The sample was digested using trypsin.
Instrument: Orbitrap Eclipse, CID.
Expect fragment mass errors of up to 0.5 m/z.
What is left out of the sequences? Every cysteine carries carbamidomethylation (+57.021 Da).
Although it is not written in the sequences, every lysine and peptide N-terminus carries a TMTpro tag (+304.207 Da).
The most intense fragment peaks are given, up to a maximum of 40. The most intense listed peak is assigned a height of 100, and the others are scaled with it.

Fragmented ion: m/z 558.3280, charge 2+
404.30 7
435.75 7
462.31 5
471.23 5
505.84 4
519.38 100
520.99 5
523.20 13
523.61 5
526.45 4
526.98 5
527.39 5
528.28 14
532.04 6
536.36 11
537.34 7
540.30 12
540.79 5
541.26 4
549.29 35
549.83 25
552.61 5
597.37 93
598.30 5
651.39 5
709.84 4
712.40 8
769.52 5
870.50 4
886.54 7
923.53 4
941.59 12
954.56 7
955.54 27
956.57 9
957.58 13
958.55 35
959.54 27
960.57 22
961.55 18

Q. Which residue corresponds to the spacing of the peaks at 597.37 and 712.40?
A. The observed gap, 115.03, agrees with the residue mass of aspartate (D), 115.03.

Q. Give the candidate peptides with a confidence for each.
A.
  VDIHTAR, probability 0.95

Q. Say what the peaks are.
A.
597.37 y5
712.40 y6
404.30 b1
519.38 b2
769.52 b4
870.50 b5
941.59 b6
923.53 b6-H2O
549.29 prec-H2O^2
598.30 y5 isotope

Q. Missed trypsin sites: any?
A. No.

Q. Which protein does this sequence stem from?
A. Small ribosomal subunit protein uS3 (rpsC, A0A291QDP0), residues 65 to 71.

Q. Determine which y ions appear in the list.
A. y5 and y6.

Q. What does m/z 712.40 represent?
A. m/z 712.40 is assigned as y6, that is, the last 6 residues (DIHTAR), charge 1+.